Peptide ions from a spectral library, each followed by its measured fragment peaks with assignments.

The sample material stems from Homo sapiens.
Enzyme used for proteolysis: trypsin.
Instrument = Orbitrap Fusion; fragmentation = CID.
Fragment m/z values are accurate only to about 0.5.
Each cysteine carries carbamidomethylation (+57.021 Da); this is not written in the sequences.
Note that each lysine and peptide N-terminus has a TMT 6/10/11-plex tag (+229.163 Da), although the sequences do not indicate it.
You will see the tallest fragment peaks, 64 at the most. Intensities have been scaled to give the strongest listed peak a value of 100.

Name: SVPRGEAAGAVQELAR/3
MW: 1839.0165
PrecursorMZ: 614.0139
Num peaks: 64
230.29 7
317.29 5 b1
335.33 13 b4^2
355.45 4
359.32 17 y3
376.34 4
398.67 5
414.31 13
416.38 19 b2
419.89 8
428.47 22 b6^2
455.32 8
456.28 10
461.81 8
464.00 5 b7^2
485.49 4
488.41 5 y4
490.88 13
494.54 11
499.43 5 b8^2
508.36 11
519.52 10
527.73 15 b9^2
544.96 5
549.89 27
559.36 5
563.52 48 b10^2
582.03 58
592.65 9
593.49 7
599.07 25
602.47 22
604.64 5
605.38 5
608.15 11 parent-H2O^3
637.40 10
652.39 5 b4-NH3
662.77 7
668.27 4
677.14 44 b12^2
709.46 5 b5-NH3
713.03 9 y14^2
715.41 12 y6
719.12 4
720.41 13
727.61 18
732.98 12
741.62 100 b13^2
762.51 6 y15^2
771.40 6
786.31 6 y7
797.98 30 b14^2
805.61 8
806.32 11
824.00 4
833.42 42 b15^2
838.30 9
841.21 70
841.91 78
843.38 46 y8
909.26 4
914.50 14 y9
985.28 13
1171.40 9 y12
Posterior probability: 99%